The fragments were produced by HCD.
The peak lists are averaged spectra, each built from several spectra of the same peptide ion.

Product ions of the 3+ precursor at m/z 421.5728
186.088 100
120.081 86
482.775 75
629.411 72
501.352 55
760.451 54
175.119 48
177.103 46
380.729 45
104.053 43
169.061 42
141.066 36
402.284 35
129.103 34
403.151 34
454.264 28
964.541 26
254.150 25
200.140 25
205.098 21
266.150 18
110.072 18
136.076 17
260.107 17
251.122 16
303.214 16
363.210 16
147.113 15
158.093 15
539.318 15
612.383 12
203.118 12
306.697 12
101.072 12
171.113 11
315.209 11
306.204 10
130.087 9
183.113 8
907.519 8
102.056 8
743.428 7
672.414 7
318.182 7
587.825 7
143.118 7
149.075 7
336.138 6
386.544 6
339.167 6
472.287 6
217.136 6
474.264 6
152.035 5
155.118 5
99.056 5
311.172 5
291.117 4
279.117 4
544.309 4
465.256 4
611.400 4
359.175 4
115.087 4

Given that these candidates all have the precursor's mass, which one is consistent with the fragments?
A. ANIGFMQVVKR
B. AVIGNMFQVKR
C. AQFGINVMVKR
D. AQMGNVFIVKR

It is A, ANIGFMQVVKR. Ion matches (b and y): 14 for A, 4 for B, 3 for C and 3 for D.

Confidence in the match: very strong, 99%
Interpreted peaks: [(186.088, "b2"), (120.081, "Imm-F"), (482.775, "y8++"), (629.411, "y5"), (501.352, "y4"), (760.451, "y6"), (175.119, "y1"), (177.103, "GF-CO internal"), (380.729, "y6++"), (104.053, "Imm-M"), (169.061, "b2-NH3"), (402.284, "y3"), (454.264, "y7++"), (964.541, "y8"), (205.098, "GF internal"), (260.107, "MQ internal"), (251.122, "FM-CO internal"), (303.214, "y2"), (158.093, "a2"), (539.318, "y9++"), (612.383, "y5-NH3"), (306.697, "y5-NH3++"), (101.072, "Imm-Q"), (171.113, "IG internal"), (315.209, "y5++"), (907.519, "y7"), (743.428, "y6-NH3"), (318.182, "IGF internal"), (587.825, "y10-NH3++"), (143.118, "IG-CO internal"), (336.138, "GFM internal"), (339.167, "b4-NH3"), (474.264, "y8-NH3++"), (279.117, "FM internal"), (359.175, "MQV internal")]